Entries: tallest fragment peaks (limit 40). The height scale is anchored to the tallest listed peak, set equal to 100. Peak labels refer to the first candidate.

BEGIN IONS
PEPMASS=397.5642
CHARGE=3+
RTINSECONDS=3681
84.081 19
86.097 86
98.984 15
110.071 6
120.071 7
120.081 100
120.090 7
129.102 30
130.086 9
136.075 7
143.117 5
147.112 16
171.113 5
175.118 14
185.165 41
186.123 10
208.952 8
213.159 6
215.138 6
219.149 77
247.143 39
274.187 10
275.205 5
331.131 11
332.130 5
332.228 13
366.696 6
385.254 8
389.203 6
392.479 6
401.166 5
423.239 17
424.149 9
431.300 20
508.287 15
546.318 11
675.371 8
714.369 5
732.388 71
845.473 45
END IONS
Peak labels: 147.112 y1, 275.205 y2, 332.228 y3, 431.300 y4, 546.318 y5, 675.371 y6, 732.388 y7, 366.696 y7^2, 845.473 y8, 423.239 y8^2, 247.143 b2, 129.102 y1-18, 130.086 y1-17, 714.369 y7-18, 219.149 a2, 143.117 internal LG-28, 171.113 internal LG, 185.165 internal VL-28, 186.123 internal GK, 213.159 internal VL, 401.166 internal GEDV, 84.081 imm K-17, 86.097 imm L/I, 120.081 imm F
Peptide: VFVLGEDVGKK (very strong)
Elemental formula: C55H91N13O16 | Calculated monoisotopic mass: 1189.6707 Da | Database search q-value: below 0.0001 | Organism: Bacillus atrophaeus | Neutral mass: 1189.671 Da | Order not fixed by the main ion series: V1-F2

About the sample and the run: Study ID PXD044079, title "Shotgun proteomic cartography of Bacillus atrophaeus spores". Species of origin: Bacillus atrophaeus ATCC 9372. Proteolysis: trypsin. Measured on Q Exactive HF.